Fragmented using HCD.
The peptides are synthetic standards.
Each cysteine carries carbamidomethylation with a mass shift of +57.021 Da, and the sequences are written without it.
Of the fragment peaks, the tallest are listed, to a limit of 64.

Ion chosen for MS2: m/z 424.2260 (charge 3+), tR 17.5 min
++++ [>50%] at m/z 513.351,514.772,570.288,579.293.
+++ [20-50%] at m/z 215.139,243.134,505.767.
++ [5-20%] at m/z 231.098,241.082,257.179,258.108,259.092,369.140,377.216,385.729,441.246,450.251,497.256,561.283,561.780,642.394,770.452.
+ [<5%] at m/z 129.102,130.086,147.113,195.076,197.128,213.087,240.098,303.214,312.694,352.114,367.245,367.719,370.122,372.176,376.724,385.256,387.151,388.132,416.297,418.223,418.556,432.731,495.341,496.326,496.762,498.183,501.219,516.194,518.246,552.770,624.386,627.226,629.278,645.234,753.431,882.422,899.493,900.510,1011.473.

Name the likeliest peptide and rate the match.
1) LEEEQEPLRK (99%)

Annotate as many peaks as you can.
129.10 y(1)-18 | 130.09 y(1)-17 | 147.11 y(1) | 215.14 a(2) | 231.10 internal EE-28 | 240.10 internal EQ-18 | 241.08 internal EE-18 | 243.13 b(2) | 257.18 y(4)^2+ | 258.11 internal EQ | 259.09 internal EE | 303.21 y(2) | 312.69 y(5)-18^2+ | 367.25 internal PLR | 369.14 internal EEQ-18 | 370.12 internal EEE-18 | 372.18 b(3) | 376.72 y(6)-18^2+ | 377.22 y(6)-17^2+ | 385.73 y(6)^2+ | 387.15 internal EEQ | 388.13 internal EEE | 416.30 y(3) | 418.22 prec-18^3+ | 418.56 prec-18^3+ M+1 | 441.25 y(7)-18^2+ | 450.25 y(7)^2+ | 495.34 y(4)-18 | 496.33 y(4)-17 | 501.22 b(4) | 505.77 y(8)-18^2+ | 513.35 y(4) | 514.77 y(8)^2+ | 516.19 internal EEEQ | 570.29 y(9)-18^2+ | 579.29 y(9)^2+ | 624.39 y(5)-18 | 629.28 b(5) | 642.39 y(5) | 753.43 y(6)-17 | 770.45 y(6) | 899.49 y(7)

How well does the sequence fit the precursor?
That is an error of -0.2 ppm, since the calculated m/z is 424.2261.

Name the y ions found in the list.
y1, y2, y3, y4, y5, y6, y7, y8 and y9.

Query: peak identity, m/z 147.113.
Peak m/z 147.113 -> y(1): the last residue (K), charge 1+.

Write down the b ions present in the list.
b2, b3, b4 and b5.